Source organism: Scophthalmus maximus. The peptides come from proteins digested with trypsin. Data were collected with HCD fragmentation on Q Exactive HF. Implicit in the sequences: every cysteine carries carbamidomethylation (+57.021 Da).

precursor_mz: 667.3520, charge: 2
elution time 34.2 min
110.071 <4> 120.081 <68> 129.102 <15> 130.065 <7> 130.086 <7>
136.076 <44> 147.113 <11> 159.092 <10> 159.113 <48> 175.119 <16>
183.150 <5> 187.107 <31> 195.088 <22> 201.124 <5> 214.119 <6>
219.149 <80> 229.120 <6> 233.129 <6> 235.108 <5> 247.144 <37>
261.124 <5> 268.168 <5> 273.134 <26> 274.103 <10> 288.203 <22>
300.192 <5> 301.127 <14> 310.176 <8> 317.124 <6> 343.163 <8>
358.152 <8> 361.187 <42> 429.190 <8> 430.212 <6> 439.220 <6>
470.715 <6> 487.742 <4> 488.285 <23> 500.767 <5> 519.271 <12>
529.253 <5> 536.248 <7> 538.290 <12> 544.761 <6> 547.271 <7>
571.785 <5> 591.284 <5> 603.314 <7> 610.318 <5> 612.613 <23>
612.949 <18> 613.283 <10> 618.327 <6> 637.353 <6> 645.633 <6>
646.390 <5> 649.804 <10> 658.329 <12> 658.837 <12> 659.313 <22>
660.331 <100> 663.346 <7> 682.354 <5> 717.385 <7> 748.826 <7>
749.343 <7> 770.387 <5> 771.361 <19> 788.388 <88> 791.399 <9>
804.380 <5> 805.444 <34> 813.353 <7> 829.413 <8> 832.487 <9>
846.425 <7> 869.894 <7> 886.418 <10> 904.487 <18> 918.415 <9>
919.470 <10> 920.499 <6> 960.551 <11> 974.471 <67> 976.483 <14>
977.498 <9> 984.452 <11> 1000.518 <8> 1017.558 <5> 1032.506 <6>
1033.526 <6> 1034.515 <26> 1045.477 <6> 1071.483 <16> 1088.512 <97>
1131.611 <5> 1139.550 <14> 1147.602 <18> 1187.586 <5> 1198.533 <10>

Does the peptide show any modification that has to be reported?
No.

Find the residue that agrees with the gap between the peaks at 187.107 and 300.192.
gap=113.085; residue=leucine or isoleucine (L/I); residue mass=113.084

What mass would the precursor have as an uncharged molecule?
Neutral mass = 2 × (m/z − 1.00728) = 1332.689 Da.

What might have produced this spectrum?
SVLDNPAVVEYK
Estimated probability: 0.99

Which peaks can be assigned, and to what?
159.113 -> a2 | 136.076 -> immonium Y | 805.444 -> y7 | 187.107 -> b2 | 1034.515 -> y9 | 1147.602 -> y10 | 129.102 -> y1-H2O | 538.290 -> y4 | 658.837 -> precursor-NH3++ | 147.113 -> y1 | 310.176 -> y2 | 130.086 -> y1-NH3 | 637.353 -> y5 | 439.220 -> y3 | 1187.586 -> b11 | 300.192 -> b3
Apparently also in the isolation window: FVNWQGDAEIR/2 at m/z 667.82, with 175.119 -> y1 | 247.144 -> b2 | 288.203 -> y2 | 361.187 -> b3 | 488.285 -> y4 | 603.314 -> y5 | 660.331 -> y6 | 788.388 -> y7 | 918.415 -> b8 | 974.471 -> y8 | 1088.512 -> y9